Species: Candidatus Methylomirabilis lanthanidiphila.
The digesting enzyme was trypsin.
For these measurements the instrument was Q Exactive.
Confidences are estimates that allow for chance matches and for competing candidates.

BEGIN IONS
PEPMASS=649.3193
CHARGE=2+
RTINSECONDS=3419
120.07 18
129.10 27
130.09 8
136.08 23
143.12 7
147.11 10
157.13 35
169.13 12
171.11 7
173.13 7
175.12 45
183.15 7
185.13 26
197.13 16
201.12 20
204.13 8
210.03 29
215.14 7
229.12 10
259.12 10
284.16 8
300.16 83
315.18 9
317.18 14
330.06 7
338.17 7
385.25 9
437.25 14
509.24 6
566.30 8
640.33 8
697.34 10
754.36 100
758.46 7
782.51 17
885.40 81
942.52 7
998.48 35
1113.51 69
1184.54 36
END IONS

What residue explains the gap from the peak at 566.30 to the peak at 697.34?
Observed difference: 131.04. Matching residue: methionine (M). Residue mass: 131.04.

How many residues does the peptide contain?
A total of 11 residues.

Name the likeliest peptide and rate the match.
IADLMGMEYVR, 99%

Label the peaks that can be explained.
754.36 y6, 300.16 b3, 885.40 y7, 1113.51 y9, 175.12 y1, 1184.54 y10, 998.48 y8, 157.13 a2, 185.13 b2, 136.08 imm Y, 201.12 int. DL-CO, 437.25 y3, 229.12 int. DL, 697.34 y5, 566.30 y4